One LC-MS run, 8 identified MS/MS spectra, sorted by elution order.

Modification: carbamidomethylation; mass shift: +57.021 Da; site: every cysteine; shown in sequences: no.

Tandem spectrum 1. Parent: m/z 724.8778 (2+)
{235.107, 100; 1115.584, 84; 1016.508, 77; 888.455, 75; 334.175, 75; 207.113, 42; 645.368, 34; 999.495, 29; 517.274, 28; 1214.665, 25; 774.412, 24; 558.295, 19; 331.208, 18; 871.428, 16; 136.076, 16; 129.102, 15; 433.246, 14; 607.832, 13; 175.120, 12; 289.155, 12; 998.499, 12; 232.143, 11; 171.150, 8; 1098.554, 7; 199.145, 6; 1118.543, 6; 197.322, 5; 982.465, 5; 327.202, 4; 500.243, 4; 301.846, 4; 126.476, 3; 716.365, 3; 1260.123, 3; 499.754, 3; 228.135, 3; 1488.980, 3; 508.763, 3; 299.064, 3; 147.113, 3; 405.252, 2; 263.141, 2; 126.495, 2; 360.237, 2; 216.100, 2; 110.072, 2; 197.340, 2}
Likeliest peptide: AYVVQNEKGEVGR [high, 99%]
Explained intensity: 92%
Organism: Sordaria macrospora
Precursor neutral mass: 1447.741 Da
Annotated peaks: b2 = 235.11; y10 = 1115.58; y9 = 1016.51; y8 = 888.46; b3 = 334.18; a2 = 207.11; y6 = 645.37; y9-NH3 = 999.50; y5 = 517.27; y11 = 1214.67; y7 = 774.41; y10²⁺ = 558.30; y3 = 331.21; y8-NH3 = 871.43; imm Y = 136.08; b4 = 433.25; y11²⁺ = 607.83; y1 = 175.12; y9-H2O = 998.50; y2 = 232.14; VV-CO internal = 171.15; y10-NH3 = 1098.55; VV internal = 199.15; b10 = 1118.54; VVQ internal = 327.20; y5-NH3 = 500.24; parent-NH3²⁺ = 716.37; y9-H2O²⁺ = 499.75; VQ internal = 228.14; y9²⁺ = 508.76; a4 = 405.25; YV internal = 263.14

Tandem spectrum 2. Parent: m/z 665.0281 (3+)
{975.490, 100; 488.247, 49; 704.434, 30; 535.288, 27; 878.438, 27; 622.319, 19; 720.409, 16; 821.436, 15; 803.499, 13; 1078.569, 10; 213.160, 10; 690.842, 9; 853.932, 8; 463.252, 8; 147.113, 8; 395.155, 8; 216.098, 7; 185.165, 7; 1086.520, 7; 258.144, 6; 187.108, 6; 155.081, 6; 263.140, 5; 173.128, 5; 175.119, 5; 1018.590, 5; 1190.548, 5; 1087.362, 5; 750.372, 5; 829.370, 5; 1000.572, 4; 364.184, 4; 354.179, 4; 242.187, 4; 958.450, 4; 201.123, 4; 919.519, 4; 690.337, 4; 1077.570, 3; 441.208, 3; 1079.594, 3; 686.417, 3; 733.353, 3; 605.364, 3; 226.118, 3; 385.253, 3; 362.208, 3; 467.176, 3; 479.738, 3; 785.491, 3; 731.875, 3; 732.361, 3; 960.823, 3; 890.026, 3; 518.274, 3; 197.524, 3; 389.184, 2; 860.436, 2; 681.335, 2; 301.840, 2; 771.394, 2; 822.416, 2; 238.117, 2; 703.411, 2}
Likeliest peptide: LKTVYVVSQPGAQSPYQK [high, 99%]
Explained intensity: 72%
Organism: Sordaria macrospora
Precursor neutral mass: 1992.062 Da
Annotated peaks: y9 = 975.49; y9²⁺ = 488.25; b6 = 704.43; y4 = 535.29; y8 = 878.44; y5 = 622.32; b7 = 803.50; TVYV internal = 463.25; y1 = 147.11; SQ internal = 216.10; y10-NH3 = 1086.52; y2-NH3 = 258.14; VS internal = 187.11; PG internal = 155.08; VY internal = 263.14; TV-CO internal = 173.13; b9 = 1018.59; y6 = 750.37; b9-H2O = 1000.57; TVY internal = 364.18; QPGA internal = 354.18; b2 = 242.19; y9-NH3 = 958.45; TV internal = 201.12; PGAQS internal = 441.21; b6-H2O = 686.42; y6-NH3 = 733.35; b5 = 605.36; QP internal = 226.12; VYV internal = 362.21; y9-NH3²⁺ = 479.74; b7-H2O = 785.49; y6-H2O = 732.36; PYQ internal = 389.18; y8-H2O = 860.44

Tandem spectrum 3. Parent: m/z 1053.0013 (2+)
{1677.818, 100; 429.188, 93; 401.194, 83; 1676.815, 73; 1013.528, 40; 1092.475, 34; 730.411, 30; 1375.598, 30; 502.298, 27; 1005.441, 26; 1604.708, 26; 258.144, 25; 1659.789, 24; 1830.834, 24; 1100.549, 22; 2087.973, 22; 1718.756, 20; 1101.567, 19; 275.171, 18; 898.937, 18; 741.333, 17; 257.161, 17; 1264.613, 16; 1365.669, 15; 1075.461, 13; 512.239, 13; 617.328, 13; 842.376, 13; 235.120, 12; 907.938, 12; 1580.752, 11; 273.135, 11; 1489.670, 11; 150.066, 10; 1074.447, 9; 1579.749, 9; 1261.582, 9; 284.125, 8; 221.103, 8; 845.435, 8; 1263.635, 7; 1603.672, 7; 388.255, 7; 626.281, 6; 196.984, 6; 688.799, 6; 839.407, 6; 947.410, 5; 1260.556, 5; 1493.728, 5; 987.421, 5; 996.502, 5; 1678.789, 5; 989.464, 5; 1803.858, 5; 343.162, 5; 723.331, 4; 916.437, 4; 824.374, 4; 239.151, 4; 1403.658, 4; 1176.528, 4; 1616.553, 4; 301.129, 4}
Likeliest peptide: GAYHPSQTYSPADIDNIQK [high, 99%]
Explained intensity: 78%
Organism: Sordaria macrospora
Precursor neutral mass: 2103.988 Da
Annotated peaks: y15 isotope = 1677.82; b4 = 429.19; a4 = 401.19; y15 = 1676.82; y9 = 1013.53; b10 = 1092.48; y6 = 730.41; b13 = 1375.60; y4 = 502.30; b9 = 1005.44; y2-NH3 = 258.14; y15-NH3 = 1659.79; b17 = 1830.83; y10 = 1100.55; y2 = 275.17; y16-NH3²⁺ = 898.94; b7 = 741.33; y2-H2O = 257.16; b10-NH3 = 1075.46; y5 = 617.33; b8 = 842.38; HP internal = 235.12; y14 isotope = 1580.75; YH-CO internal = 273.14; b10-H2O = 1074.45; y14 = 1579.75; PAD internal = 284.13; y7 = 845.44; y11 = 1263.64; y3 = 388.26; PADIDN internal = 626.28; b12 = 1260.56; b9-H2O = 987.42; y9-NH3 = 996.50; IDN internal = 343.16; b7-H2O = 723.33; b8-H2O = 824.37; YH internal = 301.13

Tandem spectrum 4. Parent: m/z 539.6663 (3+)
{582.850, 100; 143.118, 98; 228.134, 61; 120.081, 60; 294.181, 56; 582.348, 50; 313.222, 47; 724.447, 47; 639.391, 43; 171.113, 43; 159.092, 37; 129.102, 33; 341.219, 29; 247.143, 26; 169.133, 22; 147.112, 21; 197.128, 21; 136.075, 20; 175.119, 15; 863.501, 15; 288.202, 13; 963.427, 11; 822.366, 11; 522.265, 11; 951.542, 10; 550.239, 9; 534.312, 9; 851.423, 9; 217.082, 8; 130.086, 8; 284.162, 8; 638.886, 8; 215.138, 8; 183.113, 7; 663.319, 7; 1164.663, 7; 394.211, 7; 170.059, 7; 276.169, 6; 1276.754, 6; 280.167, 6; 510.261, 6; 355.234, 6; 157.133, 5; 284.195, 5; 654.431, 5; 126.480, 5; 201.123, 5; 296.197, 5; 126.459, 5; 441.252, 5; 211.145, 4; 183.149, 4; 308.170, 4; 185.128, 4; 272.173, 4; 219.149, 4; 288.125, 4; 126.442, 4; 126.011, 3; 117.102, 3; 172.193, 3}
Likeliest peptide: AVGIIPVSPEIRIPR [high, 99%]
Explained intensity: 35%
Organism: Sordaria macrospora
Precursor neutral mass: 1615.977 Da
Annotated peaks: a2 = 143.12; b3 = 228.13; y10²⁺ = 582.35; a4 = 313.22; b2 = 171.11; b4 = 341.22; y1 = 175.12; y7-NH3 = 863.50; PVS internal = 284.16; y11²⁺ = 638.89; y11 = 1276.75; GII internal = 284.20; y5 = 654.43; y2 = 272.17

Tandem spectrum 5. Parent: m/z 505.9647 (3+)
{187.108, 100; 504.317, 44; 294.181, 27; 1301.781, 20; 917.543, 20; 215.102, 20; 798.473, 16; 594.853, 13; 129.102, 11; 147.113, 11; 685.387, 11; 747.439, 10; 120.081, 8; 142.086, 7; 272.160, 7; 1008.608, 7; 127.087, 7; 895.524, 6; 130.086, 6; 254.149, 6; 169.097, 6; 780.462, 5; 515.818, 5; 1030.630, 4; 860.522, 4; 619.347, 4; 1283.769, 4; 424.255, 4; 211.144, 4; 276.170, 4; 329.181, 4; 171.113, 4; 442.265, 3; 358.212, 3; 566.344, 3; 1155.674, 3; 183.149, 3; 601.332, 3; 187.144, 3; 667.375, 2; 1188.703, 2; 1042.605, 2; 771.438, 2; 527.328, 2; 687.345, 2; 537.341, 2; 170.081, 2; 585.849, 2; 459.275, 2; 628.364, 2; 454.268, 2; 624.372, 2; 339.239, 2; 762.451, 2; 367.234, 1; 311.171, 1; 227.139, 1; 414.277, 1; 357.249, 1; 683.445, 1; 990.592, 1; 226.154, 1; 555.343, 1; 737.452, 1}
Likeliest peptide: DVIGTLGIKDPIFK [high, 99%]
Explained intensity: 78%
Organism: Sordaria macrospora
Precursor neutral mass: 1514.872 Da
Annotated peaks: a2 = 187.11; y4 = 504.32; y2 = 294.18; y12 = 1301.78; y8 = 917.54; b2 = 215.10; y11²⁺ = 594.85; y1-H2O = 129.10; y1 = 147.11; b13²⁺ = 685.39; y6 = 747.44; imm F = 120.08; IGT internal = 272.16; y1-NH3 = 130.09; IGT-H2O internal = 254.15; y9²⁺ = 515.82; y9 = 1030.63; y7 = 860.52; y5 = 619.35; y12-H2O = 1283.77; PI internal = 211.14; y2-H2O = 276.17; GTLG internal = 329.18; IG internal = 171.11; PIF internal = 358.21; y10²⁺ = 566.34; PI-CO internal = 183.15; y5-H2O = 601.33; y11 = 1188.70; y11-H2O²⁺ = 585.85; y8²⁺ = 459.28; IKDP internal = 454.27

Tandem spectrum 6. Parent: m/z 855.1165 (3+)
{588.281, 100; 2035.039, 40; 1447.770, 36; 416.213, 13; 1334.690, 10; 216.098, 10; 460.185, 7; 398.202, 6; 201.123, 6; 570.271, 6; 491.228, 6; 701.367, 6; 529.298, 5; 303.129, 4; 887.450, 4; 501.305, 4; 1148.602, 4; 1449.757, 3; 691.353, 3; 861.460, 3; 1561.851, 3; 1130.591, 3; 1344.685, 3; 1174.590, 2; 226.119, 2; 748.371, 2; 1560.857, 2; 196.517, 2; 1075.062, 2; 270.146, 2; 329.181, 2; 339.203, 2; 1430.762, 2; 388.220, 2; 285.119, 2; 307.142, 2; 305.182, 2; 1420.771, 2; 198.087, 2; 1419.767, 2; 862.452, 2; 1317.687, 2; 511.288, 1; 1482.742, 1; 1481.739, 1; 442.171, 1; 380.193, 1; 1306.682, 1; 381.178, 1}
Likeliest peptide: LSSQIPQLSQHGISSLWIPPSCK [high, 99%]
Explained intensity: 73%
Organism: Sordaria macrospora
Precursor neutral mass: 2562.328 Da
Annotated peaks: y5 = 588.28; y18 = 2035.04; b4 = 416.21; SQ internal = 216.10; b4-H2O = 398.20; b2 = 201.12; y5-H2O = 570.27; y4 = 491.23; y6 = 701.37; b5 = 529.30; SSQ internal = 303.13; y7 = 887.45; a5 = 501.31; PQLSQH internal = 691.35; y12 = 1344.69; y10 = 1174.59; PQ internal = 226.12; b3-H2O = 270.15; SQI internal = 329.18; QIP internal = 339.20; a4 = 388.22; SSQ-H2O internal = 285.12; y2 = 307.14; SQ-H2O internal = 198.09; b5-H2O = 511.29; y13 isotope = 1482.74; y13 = 1481.74; PPSC internal = 442.17

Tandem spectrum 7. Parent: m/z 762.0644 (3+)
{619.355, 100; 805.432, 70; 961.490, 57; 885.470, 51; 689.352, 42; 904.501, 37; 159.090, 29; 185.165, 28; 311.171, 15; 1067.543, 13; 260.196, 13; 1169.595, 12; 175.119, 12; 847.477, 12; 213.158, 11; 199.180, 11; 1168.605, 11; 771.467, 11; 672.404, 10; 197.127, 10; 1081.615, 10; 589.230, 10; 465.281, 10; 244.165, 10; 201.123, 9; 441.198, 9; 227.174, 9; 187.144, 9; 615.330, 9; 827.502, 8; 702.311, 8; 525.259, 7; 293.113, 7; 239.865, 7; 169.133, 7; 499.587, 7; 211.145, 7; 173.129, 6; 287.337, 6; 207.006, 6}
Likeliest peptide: VTGVFNEAANITYVWPYLAR [fairly high, 90%]
Explained intensity: 38%
Organism: Sordaria macrospora
Precursor neutral mass: 2283.171 Da
Annotated peaks: y5 = 619.36; y6 = 805.43; y7 = 904.50; imm W = 159.09; y1 = 175.12; y9 = 1168.61; b2 = 201.12; a2 = 173.13

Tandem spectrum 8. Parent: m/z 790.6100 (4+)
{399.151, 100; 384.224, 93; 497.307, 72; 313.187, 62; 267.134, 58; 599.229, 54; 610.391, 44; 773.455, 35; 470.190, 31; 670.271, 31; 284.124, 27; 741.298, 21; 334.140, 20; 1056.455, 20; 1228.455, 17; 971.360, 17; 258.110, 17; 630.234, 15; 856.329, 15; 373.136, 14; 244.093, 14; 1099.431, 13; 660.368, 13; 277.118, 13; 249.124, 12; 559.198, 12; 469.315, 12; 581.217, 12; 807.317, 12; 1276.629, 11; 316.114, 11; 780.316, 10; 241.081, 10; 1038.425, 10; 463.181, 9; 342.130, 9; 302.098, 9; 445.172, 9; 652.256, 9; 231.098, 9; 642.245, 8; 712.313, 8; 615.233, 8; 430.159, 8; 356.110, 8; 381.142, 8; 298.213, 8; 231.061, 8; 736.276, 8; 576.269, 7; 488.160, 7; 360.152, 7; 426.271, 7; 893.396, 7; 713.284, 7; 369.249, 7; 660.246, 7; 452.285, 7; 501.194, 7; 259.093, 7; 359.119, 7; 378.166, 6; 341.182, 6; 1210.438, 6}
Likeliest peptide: AIQAILYSTEEGFEIPDADAEAADDQETF [fairly high, 90%]
Explained intensity: 65%
Organism: Sordaria macrospora
Precursor neutral mass: 3158.411 Da
Annotated peaks: PDAD internal = 399.15; b4 = 384.22; b5 = 497.31; b3 = 313.19; y2 = 267.13; PDADAE internal = 599.23; b6 = 610.39; b7 = 773.46; PDADA internal = 470.19; PDA internal = 284.12; EGF internal = 334.14; ADA internal = 258.11; DQE internal = 373.14; y2-H2O = 249.12; a5 = 469.32; y7-H2O = 807.32; b12 = 1276.63; EEG internal = 316.11; EEGF internal = 463.18; DAD internal = 302.10; ADDQ internal = 430.16; AIL internal = 298.21; y6-H2O = 736.28; DDQE internal = 488.16; IQAI internal = 426.27; DDQ internal = 359.12; y3-H2O = 378.17

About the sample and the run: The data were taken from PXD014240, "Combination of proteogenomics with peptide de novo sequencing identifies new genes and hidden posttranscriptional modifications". The analysed material came from Sordaria macrospora. Experimental condition: strain: R19027 (wild type); genotype: wild type; genome: PRJNA391581; material: mycelium; time: 7 days; medium: BMM liquid medium; method: trypsin digestion, pH 8. The protein sample was treated with trypsin for digestion.